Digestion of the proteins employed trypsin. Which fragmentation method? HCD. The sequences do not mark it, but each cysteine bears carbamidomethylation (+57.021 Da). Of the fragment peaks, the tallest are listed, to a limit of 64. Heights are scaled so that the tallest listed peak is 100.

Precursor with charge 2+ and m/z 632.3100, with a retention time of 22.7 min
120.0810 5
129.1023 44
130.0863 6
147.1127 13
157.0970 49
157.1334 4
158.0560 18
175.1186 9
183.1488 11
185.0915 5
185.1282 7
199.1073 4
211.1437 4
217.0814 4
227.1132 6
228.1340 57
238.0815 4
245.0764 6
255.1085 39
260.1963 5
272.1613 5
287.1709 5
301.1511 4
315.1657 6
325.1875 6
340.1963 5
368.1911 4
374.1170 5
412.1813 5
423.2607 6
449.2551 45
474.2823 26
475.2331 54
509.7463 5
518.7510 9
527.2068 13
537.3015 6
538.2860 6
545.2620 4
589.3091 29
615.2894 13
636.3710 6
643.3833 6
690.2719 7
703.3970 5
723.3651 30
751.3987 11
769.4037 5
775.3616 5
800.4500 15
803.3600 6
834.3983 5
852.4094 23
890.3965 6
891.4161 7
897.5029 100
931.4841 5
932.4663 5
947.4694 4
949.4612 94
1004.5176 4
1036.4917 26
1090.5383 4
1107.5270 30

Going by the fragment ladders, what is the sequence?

The 2+ precursor ion, m/z 632.3100, has neutral mass 1262.605 Da.

y ions, from the C-terminus, starting at water plus a proton (19.018):
y1 147.1127: +128.0949 = K
y2 260.1963: +113.0836 = L/I
y3 423.2607: +163.0644 = Y
y4 538.2860: +115.0253 = D
y6 723.3651: +185.0791 = a gap consistent with A + N, or G + Q
y7 852.4094: +129.0443 = E
y8 949.4612: +97.0518 = P
y9 1036.4917: +87.0305 = S
y10 1107.5270: +71.0353 = A
Delta mass, final y ion to intact peptide (MH+): 156.09 = a gap consistent with R, or G + V

We read the b series from the N-terminus, starting from a proton (1.007):
b? 157.0970: +156.0897 = a gap consistent with R, or G + V
b? 228.1340: +71.0370 = A
b? 315.1657: +87.0317 = S

Partial sequence: (156.0897 Da)ASPE(185.0791 Da)DYLK. L stands for leucine or isoleucine, which have the same mass.

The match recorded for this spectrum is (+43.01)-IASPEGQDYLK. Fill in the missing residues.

(+43.01)-I accounts for the 156.0897 gap (calc. 156.090).
GQ accounts for the 185.0791 gap (calc. 185.080).
Total: 1262.614 Da calculated, 1262.605 Da from the precursor.

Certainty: high, 90%
Fragment assignments:
y8: 949.4612
b2: 228.1340
y8²⁺: 475.2331
b1: 157.0970
a1: 129.1023
y6: 723.3651
y10: 1107.5270
y9: 1036.4917
y7: 852.4094
PEGQD internal: 527.2068
y1: 147.1127
y9²⁺: 518.7510
PEGQDY internal: 690.2719
y4: 538.2860
b3: 315.1657
y3: 423.2607
y1-NH3: 130.0863
y2: 260.1963
PEGQ internal: 412.1813
a3: 287.1709
y9-H2O²⁺: 509.7463
SP internal: 185.0915
y7-H2O: 834.3983
y10-H2O²⁺: 545.2620